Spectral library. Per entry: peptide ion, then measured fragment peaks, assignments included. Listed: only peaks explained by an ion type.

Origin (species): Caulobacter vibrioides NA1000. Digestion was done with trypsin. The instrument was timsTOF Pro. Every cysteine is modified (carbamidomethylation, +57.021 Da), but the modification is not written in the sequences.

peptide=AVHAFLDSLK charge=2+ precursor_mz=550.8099
209.102	28	internal-HA
260.197	15	y2
290.161	97	b3-H2O
308.172	216	b3
329.217	37	y3-H2O
332.195	21	internal-AFL
347.229	121	y3
351.213	14	a4
356.170	47	internal-HAF
376.187	15	internal-FLD
379.208	119	b4
456.752	17	y8-H2O++
462.257	48	y4
469.257	22	internal-HAFL
498.283	19	a5
526.281	101	b5
575.340	102	y5
639.355	51	b6
722.407	258	y6
754.387	50	b7
775.434	39	y7-H2O
793.446	413	y7
823.413	75	b8-H2O
841.420	47	b8
912.496	38	y8-H2O
930.506	999	y8
1029.571	44	y9
Estimated confidence: 0.99

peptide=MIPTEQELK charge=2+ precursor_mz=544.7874
217.137	39	a2
260.195	29	y2
371.227	29	y3-H2O
456.208	21	internal-PTEQ
488.200	43	internal-TEQE
499.288	36	y4-H2O
517.299	20	y4
585.252	185	internal-PTEQE
628.336	42	y5-H2O
646.341	101	y5
698.333	82	internal-PTEQEL
747.389	269	y6
827.422	32	y7-NH3
844.443	999	y7
Estimated confidence: 0.99

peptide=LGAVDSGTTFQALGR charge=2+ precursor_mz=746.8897
215.101	52	internal-VD
228.133	44	internal-GAV
232.139	120	y2
242.149	356	b3
286.139	61	internal-AVD
313.223	285	a4
341.217	215	b4
343.159	107	internal-GAVD
345.224	152	y3
416.262	264	y4
438.234	31	b5-H2O
456.245	304	b5
515.281	47	a6
525.264	100	b6-H2O
543.278	156	b6
544.321	320	y5
576.787	47	y11++
626.322	68	y12++
652.836	68	y13-H2O++
683.338	80	b8-H2O
691.388	411	y6
701.342	41	b8
775.406	40	y7-NH3
792.435	378	y7
893.488	277	y8
931.448	47	b10-H2O
932.488	45	y9-H2O
950.507	494	y9
1019.534	69	y10-H2O
1037.539	750	y10
1077.526	66	b11
1134.548	45	y11-H2O
1135.543	75	y11-NH3
1152.565	880	y11
1233.615	134	y12-H2O
1251.637	137	y12
1252.635	188	y12 13C
1322.671	91	y13
1361.685	75	y14-H2O
1492.777	999	precursor
Estimated confidence: 0.99